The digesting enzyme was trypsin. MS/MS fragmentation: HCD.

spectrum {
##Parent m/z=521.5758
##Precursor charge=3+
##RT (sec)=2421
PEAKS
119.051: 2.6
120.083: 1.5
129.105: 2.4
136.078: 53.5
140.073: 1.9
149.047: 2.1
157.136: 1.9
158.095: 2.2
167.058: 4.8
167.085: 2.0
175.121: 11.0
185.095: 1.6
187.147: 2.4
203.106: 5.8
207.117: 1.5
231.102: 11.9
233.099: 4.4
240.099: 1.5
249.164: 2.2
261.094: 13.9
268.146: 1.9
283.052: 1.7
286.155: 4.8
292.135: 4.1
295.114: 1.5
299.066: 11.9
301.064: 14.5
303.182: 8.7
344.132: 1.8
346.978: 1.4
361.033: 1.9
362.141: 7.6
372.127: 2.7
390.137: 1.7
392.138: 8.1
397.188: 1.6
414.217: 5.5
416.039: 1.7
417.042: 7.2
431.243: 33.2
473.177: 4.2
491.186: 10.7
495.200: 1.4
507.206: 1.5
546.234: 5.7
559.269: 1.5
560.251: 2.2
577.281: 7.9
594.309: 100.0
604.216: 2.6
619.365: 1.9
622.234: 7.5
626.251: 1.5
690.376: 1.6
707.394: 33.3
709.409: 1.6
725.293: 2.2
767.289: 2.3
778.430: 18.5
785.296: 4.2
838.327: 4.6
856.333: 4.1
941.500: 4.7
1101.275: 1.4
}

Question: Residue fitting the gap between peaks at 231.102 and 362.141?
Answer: The peaks are 131.039 apart, matching methionine (M) with residue mass 131.040.

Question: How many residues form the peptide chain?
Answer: 12 residues long.

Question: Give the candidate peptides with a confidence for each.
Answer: TEMEMYAIYQQR
Estimated probability: 99%

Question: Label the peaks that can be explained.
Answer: imm Y = 136.078, y1-NH3 = 158.095, y1 = 175.121, a2 = 203.106, b2 = 231.102, int. EM-CO = 233.099, int. EM = 261.094, y2-NH3 = 286.155, int. YQ = 292.135, int. MY = 295.114, y2 = 303.182, b3-H2O = 344.132, b3 = 362.141, int. EME-H2O = 372.127, int. EME = 390.137, int. MEM = 392.138, y3-NH3 = 414.217, y3 = 431.243, b4-H2O = 473.177, b4 = 491.186, int. EMYA = 495.200, y4-NH3 = 577.281, y4 = 594.309, b5-H2O = 604.216, b5 = 622.234, y5 = 707.394, b6-H2O = 767.289, y6 = 778.430, b6 = 785.296, b7-H2O = 838.327, b7 = 856.333, y7 = 941.500

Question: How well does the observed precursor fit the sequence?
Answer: The computed m/z is 521.5708; the error is therefore +9.6 ppm.

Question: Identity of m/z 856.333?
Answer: m/z: 856.333 | Ion: b7 | Description: the first 7 residues (TEMEMYA), charge 1+

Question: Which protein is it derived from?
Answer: Sterile alpha motif domain-containing protein 7 (SAMD7, Q7Z3H4), residues 98 to 109.

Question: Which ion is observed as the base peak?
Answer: The ion observed at m/z 594.309 is y4. It represents the last 4 residues (YQQR), charge 1+.